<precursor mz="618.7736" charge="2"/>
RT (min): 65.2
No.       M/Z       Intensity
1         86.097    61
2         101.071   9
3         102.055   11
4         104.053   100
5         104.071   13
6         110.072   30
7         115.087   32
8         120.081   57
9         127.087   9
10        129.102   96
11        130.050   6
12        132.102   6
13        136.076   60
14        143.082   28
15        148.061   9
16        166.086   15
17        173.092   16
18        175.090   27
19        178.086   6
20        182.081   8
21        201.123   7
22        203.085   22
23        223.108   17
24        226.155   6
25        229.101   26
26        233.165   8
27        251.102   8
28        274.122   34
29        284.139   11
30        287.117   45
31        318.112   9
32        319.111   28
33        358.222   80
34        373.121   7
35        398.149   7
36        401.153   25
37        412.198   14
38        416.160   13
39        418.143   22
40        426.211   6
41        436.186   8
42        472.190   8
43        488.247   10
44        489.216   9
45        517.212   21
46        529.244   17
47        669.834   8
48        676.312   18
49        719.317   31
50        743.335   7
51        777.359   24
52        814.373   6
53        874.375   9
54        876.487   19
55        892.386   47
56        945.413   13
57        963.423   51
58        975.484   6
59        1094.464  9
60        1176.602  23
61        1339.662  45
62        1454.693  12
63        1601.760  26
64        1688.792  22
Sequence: AAMADTFLEHM
How sure: 99%
Also possible: none close
PTMs: none
Calculated mass: 1235.5315 Da
Matched intensity: 46%
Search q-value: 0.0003
Source protein: Pyruvate kinase PKM (PKM, P14618)
Protein positions: 20-30
Stretches of unproven order: H10-M11
Fragment ions: imm(L/I) = 86.097, imm(E) = 102.055, imm(M) = 104.053, imm(H) = 110.072, a(2) = 115.087, imm(F) = 120.081, b(2) = 143.082, internal-AM-CO = 175.090, internal-AM = 203.085, b(3) = 274.122, y(2) = 287.117, internal-MAD = 318.112, y(3)-H2O = 398.149, y(3) = 416.160, y(4) = 529.244, y(5) = 676.312, y(6) = 777.359, y(7)-H2O = 874.375, y(7) = 892.386, y(8)-H2O = 945.413, y(8) = 963.423, y(9) = 1094.464

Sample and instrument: Species in the dataset: Homo sapiens and Human immunodeficiency virus 1. The peptides under study were measured in the absence of a protease digestion step. The data come from Q Exactive HF.